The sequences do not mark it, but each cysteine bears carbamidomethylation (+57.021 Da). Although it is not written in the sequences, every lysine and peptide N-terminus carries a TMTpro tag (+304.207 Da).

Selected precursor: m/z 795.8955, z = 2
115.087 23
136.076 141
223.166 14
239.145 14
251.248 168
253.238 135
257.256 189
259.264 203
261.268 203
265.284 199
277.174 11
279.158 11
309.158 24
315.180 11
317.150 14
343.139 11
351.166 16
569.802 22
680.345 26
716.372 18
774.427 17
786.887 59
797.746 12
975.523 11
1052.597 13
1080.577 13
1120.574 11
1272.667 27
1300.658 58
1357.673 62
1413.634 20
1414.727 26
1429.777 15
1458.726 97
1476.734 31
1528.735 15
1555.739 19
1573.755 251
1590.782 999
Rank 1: RGPNYTSGYGTN
Confidence: 75%
Other candidates: other, 25%
Neutral mass: 1589.776 Da
Peaks accounted for: parent (1590.782), imm. Y (136.076), b_11 (1458.726), b_10 (1357.673), parent-H2O^2+ (786.887), b_9 (1300.658), a_9 (1272.667), b_7 (1080.577), b_8-NH3 (1120.574), b_6-H2O (975.523)

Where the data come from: The sample originates from Cricetulus griseus. The sample: run type: fraction series; strain: CHO-K1 GS; material: cells; extract: tryptic peptides, high pH reversed-phase fraction; fraction: fraction 2. Digestion protease: trypsin. The instrument used was timsTOF Pro.